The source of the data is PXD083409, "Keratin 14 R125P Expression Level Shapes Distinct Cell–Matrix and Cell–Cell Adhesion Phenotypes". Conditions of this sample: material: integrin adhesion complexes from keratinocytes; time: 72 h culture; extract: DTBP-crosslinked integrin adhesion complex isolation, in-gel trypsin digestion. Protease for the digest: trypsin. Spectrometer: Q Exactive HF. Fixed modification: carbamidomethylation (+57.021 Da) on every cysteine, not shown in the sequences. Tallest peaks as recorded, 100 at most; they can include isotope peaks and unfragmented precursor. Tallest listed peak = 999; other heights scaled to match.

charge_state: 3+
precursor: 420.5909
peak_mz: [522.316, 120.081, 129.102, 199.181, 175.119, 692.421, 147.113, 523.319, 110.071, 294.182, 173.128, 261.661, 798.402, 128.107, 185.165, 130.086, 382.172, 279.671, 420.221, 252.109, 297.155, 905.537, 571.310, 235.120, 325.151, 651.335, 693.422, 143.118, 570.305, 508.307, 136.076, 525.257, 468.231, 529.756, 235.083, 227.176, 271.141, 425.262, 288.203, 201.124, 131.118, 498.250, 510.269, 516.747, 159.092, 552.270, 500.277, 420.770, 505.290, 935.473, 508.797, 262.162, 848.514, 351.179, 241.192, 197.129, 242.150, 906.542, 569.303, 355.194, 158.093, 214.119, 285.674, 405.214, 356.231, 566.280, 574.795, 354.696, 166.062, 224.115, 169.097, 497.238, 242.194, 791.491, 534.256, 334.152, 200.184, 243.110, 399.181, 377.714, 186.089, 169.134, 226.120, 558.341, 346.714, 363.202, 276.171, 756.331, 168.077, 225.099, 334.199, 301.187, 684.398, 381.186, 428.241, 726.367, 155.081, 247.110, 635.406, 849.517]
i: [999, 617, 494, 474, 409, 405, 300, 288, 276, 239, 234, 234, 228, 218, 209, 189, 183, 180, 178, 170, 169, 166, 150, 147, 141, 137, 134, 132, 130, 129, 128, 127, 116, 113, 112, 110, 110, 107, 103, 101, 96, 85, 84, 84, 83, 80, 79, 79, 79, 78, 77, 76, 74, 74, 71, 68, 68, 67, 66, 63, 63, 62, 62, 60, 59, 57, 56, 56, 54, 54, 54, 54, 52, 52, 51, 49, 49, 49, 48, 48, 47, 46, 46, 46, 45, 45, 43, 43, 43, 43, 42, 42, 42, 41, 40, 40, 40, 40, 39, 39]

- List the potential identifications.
    ILQGGVGIPHIR (confident)

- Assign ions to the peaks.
  imm(H) at 110.071, y1-NH3 at 158.093, y1 at 175.119, a2 at 199.181, a2 13C at 200.184, int(GGV) at 214.119, b2 at 227.176, int(QGG) at 243.110, y4++ at 261.661, y4++ 13C at 262.162, int(GGVG) at 271.141, y2 at 288.203, y6++ at 346.714, y3 at 425.262, y4-NH3 at 505.290, y4 at 522.316, y4 13C at 523.319, y5 at 635.406, y6 at 692.421, y6 13C at 693.422, y7 at 791.491, y8 at 848.514, y8 13C at 849.517, y9 at 905.537, y9 13C at 906.542

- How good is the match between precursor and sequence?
  The m/z calculates to 420.5909, so the error is -0.1 ppm.

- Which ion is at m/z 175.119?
  What appears at m/z 175.119 is y1, namely the last residue (R), charge 1+.